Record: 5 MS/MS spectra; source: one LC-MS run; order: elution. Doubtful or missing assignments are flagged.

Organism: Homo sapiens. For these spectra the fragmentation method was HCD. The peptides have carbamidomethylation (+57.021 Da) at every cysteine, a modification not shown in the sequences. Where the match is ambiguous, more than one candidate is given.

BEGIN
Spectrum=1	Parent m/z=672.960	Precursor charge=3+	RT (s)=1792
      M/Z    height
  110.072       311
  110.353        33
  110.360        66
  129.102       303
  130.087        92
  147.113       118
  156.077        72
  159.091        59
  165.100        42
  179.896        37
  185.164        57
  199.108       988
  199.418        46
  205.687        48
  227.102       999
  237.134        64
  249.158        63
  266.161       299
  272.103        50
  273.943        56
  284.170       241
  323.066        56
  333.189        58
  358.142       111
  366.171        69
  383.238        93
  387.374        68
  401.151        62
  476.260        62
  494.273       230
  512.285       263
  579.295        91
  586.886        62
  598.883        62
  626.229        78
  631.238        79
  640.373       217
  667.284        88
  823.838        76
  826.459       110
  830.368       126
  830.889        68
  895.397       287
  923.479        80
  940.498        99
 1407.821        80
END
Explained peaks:
m/z 147.113: y1 +K
m/z 284.170: y2 +H
m/z 383.238: y3 +V
m/z 512.285: y4 +E
m/z 640.373: y5 +K
m/z 826.459: y6 +W
m/z 940.498: y7 +N
m/z 830.368: y14²⁺
m/z 227.102: b2 +PE
m/z 358.142: b3 +M
m/z 631.238: b6 +GTD
m/z 129.102: y1-H2O
m/z 130.087: y1-NH3
m/z 266.161: y2-H2O
m/z 494.273: y4-H2O
m/z 923.479: y7-NH3
m/z 199.108: a2
m/z 667.284: precursor-NH3³⁺
m/z 237.134: internal-VH
m/z 110.072: Imm-H
m/z 159.091: Imm-W
Top hit: PEMGTDN[Deamidated]DSENWKEVHK
Match confidence: medium
Other possibilities: PEMGTDNDSENWKEVHK selected as M+1 [very low]
Source protein: L-lactate dehydrogenase B chain (LDHB, P07195)

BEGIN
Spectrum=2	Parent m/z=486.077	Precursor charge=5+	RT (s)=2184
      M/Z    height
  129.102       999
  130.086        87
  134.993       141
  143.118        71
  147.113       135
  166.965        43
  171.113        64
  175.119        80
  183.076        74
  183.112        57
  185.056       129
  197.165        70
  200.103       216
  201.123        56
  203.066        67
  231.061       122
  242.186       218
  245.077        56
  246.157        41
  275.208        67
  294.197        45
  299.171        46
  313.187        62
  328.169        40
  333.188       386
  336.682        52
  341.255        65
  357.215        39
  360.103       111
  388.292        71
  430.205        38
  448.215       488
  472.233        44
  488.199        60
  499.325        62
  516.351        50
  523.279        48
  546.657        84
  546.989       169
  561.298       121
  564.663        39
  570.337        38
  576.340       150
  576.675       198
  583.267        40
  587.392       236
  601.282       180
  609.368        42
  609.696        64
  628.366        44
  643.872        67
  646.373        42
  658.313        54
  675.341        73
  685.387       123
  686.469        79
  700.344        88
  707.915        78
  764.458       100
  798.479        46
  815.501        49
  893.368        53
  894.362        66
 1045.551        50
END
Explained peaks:
m/z 147.113: y1 +K
m/z 275.208: y2 +K
m/z 388.292: y3 +L
m/z 516.351: y4 +Q
m/z 587.392: y5 +A
m/z 294.197: y5²⁺
m/z 815.501: y7 +EV
m/z 1045.551: y9 +DD
m/z 523.279: y9²⁺
m/z 643.872: y11²⁺ +LK
m/z 707.915: y12²⁺ +K
m/z 129.102: y1-H2O
m/z 130.086: y1-NH3
m/z 499.325: y4-NH3
m/z 798.479: y7-NH3
Top hit: [Carbamyl]-RGLTSVINQKLKDDEVAQLKK
Match confidence: fairly high
Theoretical neutral mass: 2425.3653 Da | Cleavages seen: 9 of 20 | Source protein: L-lactate dehydrogenase B chain (LDHB, P07195)

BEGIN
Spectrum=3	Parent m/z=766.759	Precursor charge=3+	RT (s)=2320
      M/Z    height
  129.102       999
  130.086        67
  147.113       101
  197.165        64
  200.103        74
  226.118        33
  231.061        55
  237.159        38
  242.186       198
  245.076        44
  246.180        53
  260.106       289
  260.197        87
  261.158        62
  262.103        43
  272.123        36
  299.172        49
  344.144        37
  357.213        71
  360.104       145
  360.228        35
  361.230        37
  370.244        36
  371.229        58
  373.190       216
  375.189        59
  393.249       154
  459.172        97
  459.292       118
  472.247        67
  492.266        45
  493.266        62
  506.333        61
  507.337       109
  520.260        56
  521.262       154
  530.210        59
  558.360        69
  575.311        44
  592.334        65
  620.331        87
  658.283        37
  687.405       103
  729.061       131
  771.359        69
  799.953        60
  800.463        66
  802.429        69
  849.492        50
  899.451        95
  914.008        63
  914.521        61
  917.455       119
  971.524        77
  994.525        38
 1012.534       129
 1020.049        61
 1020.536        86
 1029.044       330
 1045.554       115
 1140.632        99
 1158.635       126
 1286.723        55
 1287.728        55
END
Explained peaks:
m/z 147.113: y1 +K
m/z 260.197: y2 +L
m/z 459.292: y4 +AQ
m/z 558.360: y5 +V
m/z 687.405: y6 +E
m/z 802.429: y7 +D
m/z 917.455: y8 +D
m/z 1045.554: y9 +K
m/z 1158.635: y10 +L
m/z 1286.723: y11 +K
m/z 914.521: y16²⁺
m/z 1020.049: b18²⁺
m/z 129.102: y1-H2O
m/z 130.086: y1-NH3
m/z 242.186: y2-H2O
m/z 370.244: y3-H2O
m/z 371.229: y3-NH3
m/z 899.451: y8-H2O
m/z 299.172: internal-VAQ
m/z 344.144: internal-DEV
m/z 357.213: internal-LKD
m/z 360.104: internal-DDE
m/z 459.172: internal-DDEV
m/z 1287.728: y11 13C
Top hit: [Carbamyl]-RGLTSVINQKLKDDEVAQLK
Match confidence: fairly high
Theoretical neutral mass: 2297.2703 Da | Cleavages seen: 11 of 19 | Source protein: L-lactate dehydrogenase B chain (LDHB, P07195)

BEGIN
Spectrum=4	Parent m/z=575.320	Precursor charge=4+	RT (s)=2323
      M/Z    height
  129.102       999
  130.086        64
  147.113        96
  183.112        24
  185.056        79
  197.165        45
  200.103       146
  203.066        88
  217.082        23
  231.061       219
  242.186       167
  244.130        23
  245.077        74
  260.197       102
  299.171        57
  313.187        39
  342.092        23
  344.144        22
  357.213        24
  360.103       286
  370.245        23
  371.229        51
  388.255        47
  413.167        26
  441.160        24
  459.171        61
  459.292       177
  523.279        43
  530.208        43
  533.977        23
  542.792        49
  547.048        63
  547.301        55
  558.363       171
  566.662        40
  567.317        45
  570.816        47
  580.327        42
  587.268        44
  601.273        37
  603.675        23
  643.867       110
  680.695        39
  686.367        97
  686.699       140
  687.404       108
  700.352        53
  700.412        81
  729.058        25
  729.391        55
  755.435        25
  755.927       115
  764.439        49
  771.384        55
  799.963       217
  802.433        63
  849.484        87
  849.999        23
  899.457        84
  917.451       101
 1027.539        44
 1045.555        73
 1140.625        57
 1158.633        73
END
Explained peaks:
m/z 147.113: y1 +K
m/z 260.197: y2 +L
m/z 388.255: y3 +Q
m/z 459.292: y4 +A
m/z 558.363: y5 +V
m/z 687.404: y6 +E
m/z 802.433: y7 +D
m/z 917.451: y8 +D
m/z 1045.555: y9 +K
m/z 523.279: y9²⁺
m/z 1158.633: y10 +L
m/z 643.867: y11²⁺ +K
m/z 129.102: y1-H2O
m/z 130.086: y1-NH3
m/z 242.186: y2-H2O
m/z 370.245: y3-H2O
m/z 371.229: y3-NH3
m/z 899.457: y8-H2O
m/z 1027.539: y9-H2O
m/z 1140.625: y10-H2O
m/z 570.816: precursor-H2O⁴⁺
m/z 299.171: internal-VAQ
m/z 313.187: internal-AQL
m/z 342.092: internal-DDE-H2O
m/z 344.144: internal-DEV
m/z 357.213: internal-LKD
m/z 360.103: internal-DDE
m/z 459.171: internal-DDEV
Top hit: [Carbamyl]-RGLTSVINQKLKDDEVAQLK
Match confidence: fairly high
Theoretical neutral mass: 2297.2703 Da | Cleavages seen: 11 of 19 | Source protein: L-lactate dehydrogenase B chain (LDHB, P07195)

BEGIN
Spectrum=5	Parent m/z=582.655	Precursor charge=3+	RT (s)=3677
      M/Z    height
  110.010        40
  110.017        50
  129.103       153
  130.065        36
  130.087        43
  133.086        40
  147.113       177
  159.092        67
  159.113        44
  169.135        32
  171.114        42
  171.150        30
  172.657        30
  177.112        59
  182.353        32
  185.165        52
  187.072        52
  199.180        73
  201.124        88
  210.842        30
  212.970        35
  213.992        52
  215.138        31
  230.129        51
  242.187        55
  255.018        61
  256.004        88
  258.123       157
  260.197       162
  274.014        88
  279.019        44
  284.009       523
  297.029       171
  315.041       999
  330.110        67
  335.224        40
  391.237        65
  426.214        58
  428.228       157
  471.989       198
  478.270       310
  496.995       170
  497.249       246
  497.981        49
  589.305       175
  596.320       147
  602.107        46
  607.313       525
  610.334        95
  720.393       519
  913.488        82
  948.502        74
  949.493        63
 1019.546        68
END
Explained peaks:
m/z 147.113: y1 +K
m/z 260.197: y2 +L
m/z 391.237: y3 +M
m/z 478.270: y4 +S
m/z 607.313: y5 +E
m/z 720.393: y6 +I
m/z 948.502: y8 +DL
m/z 1019.546: y9 +A
m/z 258.123: b2 +WA
m/z 428.228: b4 +IG
m/z 913.488: b9
m/z 129.103: y1-H2O
m/z 130.087: y1-NH3
m/z 242.187: y2-H2O
m/z 589.305: y5-H2O
m/z 610.334: b6-H2O
m/z 230.129: a2
m/z 159.092: Imm-W
Top hit: WAIGLSVADLIESMLK
Match confidence: high
Theoretical neutral mass: 1744.9433 Da | Cleavages seen: 11 of 15 | Source protein: L-lactate dehydrogenase B chain (LDHB, P07195)